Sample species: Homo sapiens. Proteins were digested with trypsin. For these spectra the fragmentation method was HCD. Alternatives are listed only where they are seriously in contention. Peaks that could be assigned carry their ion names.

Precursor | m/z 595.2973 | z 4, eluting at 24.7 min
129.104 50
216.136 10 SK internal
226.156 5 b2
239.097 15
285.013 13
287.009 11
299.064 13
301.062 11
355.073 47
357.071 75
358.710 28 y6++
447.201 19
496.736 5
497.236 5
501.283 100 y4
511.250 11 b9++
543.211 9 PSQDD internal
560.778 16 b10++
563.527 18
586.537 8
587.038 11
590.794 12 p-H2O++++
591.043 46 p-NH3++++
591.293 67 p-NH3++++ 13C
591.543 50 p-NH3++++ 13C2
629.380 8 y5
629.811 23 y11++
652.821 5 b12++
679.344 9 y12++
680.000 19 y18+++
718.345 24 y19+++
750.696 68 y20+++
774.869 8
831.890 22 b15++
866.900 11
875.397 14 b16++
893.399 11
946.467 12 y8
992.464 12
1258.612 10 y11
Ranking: {"KPDGSRHQDVPSQDDSKPTQR": "99%"}
Modified residues: none
Molecular formula: C96H156N34O37
Intensity explained: 62%
Backbone bonds with an ion: 10 of 20
Protein: L-aminoadipate-semialdehyde dehydrogenase-phosphopantetheinyl transferase (AASDHPPT, Q9NRN7)
Protein positions: 247-267
Organism: Homo sapiens
Order not shown by the fragments: G4-D9, P11-S12, P18-R21